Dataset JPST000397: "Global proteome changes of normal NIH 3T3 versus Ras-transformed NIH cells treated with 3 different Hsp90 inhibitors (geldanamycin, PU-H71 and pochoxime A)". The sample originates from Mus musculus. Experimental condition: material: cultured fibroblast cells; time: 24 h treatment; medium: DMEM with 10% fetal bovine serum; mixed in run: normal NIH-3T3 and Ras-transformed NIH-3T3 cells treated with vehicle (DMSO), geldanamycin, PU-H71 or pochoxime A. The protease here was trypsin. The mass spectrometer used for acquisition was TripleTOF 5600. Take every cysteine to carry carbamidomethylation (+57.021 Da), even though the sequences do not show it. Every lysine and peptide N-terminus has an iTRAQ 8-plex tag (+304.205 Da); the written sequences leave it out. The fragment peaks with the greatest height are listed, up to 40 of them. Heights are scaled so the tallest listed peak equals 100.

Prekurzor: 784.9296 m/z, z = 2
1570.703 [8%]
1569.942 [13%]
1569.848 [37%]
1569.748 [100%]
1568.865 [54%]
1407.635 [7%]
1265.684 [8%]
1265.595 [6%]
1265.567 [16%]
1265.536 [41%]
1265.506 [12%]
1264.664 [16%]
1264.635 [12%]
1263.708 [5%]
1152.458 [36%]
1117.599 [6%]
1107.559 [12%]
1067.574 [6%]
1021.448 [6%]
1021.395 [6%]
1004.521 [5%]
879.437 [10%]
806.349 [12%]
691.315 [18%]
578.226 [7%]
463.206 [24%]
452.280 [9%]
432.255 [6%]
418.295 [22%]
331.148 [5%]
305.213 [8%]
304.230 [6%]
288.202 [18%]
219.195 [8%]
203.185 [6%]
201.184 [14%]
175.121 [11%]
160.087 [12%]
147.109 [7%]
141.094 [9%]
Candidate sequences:
* FLGTAGTDVDLR (confidence 90%)
Modifications: only the fixed ones; Chemical formula: C62[13C]7H113N18[15N]O22; Precursor mass error: -4.2 ppm; Explained intensity: 19%; Bond coverage: 5 of 11; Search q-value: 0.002; Protein match: FH1/FH2 domain-containing protein 1 (Fhod1, Q6P9Q4); Protein positions: 313-324; Species: Mus musculus; Observed mass: 1567.845 Da
Annotation: 175.121 y1 | 288.202 y2 | 305.213 cleaved tag | 452.280 b1 | 1004.521 y10 | 1067.574 b8 | 1117.599 y11 | 1568.865 p